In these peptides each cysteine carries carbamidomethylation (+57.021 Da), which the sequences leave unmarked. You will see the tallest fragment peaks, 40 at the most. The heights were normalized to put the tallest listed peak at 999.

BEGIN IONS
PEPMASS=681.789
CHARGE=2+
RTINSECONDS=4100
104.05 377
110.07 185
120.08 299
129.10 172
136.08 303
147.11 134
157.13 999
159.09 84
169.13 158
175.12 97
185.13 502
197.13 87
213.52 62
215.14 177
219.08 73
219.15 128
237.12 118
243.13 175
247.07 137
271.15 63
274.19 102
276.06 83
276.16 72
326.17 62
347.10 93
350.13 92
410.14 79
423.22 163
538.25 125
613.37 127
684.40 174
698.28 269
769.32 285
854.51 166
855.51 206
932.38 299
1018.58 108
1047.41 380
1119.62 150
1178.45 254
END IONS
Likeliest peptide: ALMDYACDFEK, 0.99
Molecular formula: C59H87N13O20S2
Explained intensity: 68%
Taxon: Dreissena polymorpha
Order taken from the database: A1-L2
Fragment ions: M immonium = 104.05, F immonium = 120.08, y_1-H2O = 129.10, Y immonium = 136.08, y_1 = 147.11, a_2 = 157.13, b_2 = 185.13, internal-MD-CO = 219.08, internal-MD = 247.07, internal-CD = 276.06, y_2 = 276.16, internal-ACD = 347.10, internal-DYA = 350.13, internal-MDY = 410.14, y_3 = 423.22, y_4 = 538.25, y_5 = 698.28, y_6 = 769.32, y_7 = 932.38, y_8 = 1047.41, y_9 = 1178.45

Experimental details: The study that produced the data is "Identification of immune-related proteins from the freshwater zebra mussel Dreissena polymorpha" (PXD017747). The material is from Dreissena polymorpha. The enzyme used for digestion was trypsin. Mass spectrometer: Q Exactive HF.